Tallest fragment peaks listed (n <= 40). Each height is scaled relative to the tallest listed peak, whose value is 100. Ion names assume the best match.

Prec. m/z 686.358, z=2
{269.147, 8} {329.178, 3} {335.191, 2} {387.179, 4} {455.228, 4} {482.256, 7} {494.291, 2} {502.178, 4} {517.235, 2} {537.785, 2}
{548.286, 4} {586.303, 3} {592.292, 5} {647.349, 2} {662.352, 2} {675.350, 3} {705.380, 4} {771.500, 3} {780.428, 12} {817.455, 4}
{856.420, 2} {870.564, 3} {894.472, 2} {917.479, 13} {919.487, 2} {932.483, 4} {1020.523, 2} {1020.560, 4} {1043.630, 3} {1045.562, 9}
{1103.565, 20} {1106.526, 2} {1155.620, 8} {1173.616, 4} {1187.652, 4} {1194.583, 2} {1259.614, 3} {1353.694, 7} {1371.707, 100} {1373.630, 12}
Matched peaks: 335.191 y3 | 482.256 y4 | 780.428 y7 | 917.479 y8 | 1103.565 y9 | 269.147 b2 | 455.228 b3 | 592.292 b4 | 705.380 b5 | 1106.526 b9-H2O | 1371.707 precursor
Top hit: (+26)-IEWHLNAFSTK, highly likely
Theoretical neutral mass: 1370.6983 Da; Protein match: Collagen alpha-1(XIV) chain (COL14A1, Q05707); Taxon: Homo sapiens; Observed mass: 1370.701 Da

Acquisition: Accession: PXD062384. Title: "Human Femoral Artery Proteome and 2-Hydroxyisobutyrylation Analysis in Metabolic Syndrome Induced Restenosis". Sample source (organism): Homo sapiens. enzyme=trypsin. The spectra were recorded on timsTOF Pro. Where isotope peaks gave a fragment's charge, it was converted to its singly charged m/z.